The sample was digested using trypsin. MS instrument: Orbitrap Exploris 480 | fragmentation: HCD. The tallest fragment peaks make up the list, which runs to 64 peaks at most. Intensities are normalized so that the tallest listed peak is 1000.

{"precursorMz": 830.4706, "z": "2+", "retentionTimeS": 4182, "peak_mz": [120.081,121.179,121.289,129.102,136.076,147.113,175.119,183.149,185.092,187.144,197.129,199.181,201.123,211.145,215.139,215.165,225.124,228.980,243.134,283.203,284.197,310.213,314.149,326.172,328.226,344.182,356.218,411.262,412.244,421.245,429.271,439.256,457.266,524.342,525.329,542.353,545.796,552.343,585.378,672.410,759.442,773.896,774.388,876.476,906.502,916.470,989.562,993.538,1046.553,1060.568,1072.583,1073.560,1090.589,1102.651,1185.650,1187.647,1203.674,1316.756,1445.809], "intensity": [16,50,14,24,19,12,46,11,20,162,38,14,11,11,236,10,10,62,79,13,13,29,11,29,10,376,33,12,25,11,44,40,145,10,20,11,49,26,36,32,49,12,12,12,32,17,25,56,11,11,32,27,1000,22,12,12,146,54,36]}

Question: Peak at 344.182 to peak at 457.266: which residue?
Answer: A difference of 113.084 is observed; it matches leucine or isoleucine (L/I), residue mass 113.084.

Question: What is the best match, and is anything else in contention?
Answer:
1. TLEILPSFSSPTVIR: 99%

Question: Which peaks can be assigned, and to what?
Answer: imm F = 120.081, y1 = 175.119, int LP-CO = 183.149, int PS = 185.092, a2 = 187.144, b2-H2O = 197.129, int TV = 201.123, int LP = 211.145, b2 = 215.139, int LE-H2O = 225.124, int LE = 243.134, b3-H2O = 326.172, b3 = 344.182, int LEI = 356.218, int ILPS = 411.262, a4 = 429.271, b4-H2O = 439.256, b4 = 457.266, y10²⁺ = 545.796, b5-H2O = 552.343, y5 = 585.378, y6 = 672.410, y7 = 759.442, y8 = 906.502, y9 = 993.538, y10-H2O = 1072.583, y10-NH3 = 1073.560, y10 = 1090.589, y11 = 1203.674, y12 = 1316.756, y13 = 1445.809

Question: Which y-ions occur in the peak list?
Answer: y1, y5, y6, y7, y8, y9, y10, y11, y12 and y13.